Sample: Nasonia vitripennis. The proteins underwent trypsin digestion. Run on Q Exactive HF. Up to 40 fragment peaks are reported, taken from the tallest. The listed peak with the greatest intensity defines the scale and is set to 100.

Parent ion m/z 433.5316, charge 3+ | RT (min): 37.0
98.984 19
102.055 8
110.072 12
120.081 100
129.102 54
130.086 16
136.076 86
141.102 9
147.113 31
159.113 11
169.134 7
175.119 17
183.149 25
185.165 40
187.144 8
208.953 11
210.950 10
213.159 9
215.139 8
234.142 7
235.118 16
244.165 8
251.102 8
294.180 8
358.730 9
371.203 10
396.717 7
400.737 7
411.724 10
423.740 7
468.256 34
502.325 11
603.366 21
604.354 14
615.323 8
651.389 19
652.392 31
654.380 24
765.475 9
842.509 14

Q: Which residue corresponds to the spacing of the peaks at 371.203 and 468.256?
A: A gap of 97.053 fits proline (P), residue mass 97.053.

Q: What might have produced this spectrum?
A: {"YDNGSFFPHSK": "99%"}

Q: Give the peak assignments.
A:
  110.07 immonium H
  120.08 immonium F
  129.10 y1-H2O
  130.09 y1-NH3
  136.08 immonium Y
  147.11 y1
  234.14 y2
  235.12 int. PH
  251.10 a2
  371.20 y3
  468.26 y4
  615.32 y5

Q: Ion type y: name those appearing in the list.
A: y1, y2, y3, y4 and y5.

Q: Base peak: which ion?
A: At m/z 120.081: immonium F, corresponding to the immonium ion of phenylalanine.

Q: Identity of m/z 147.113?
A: It is y1 at m/z 147.113: the last residue (K), charge 1+.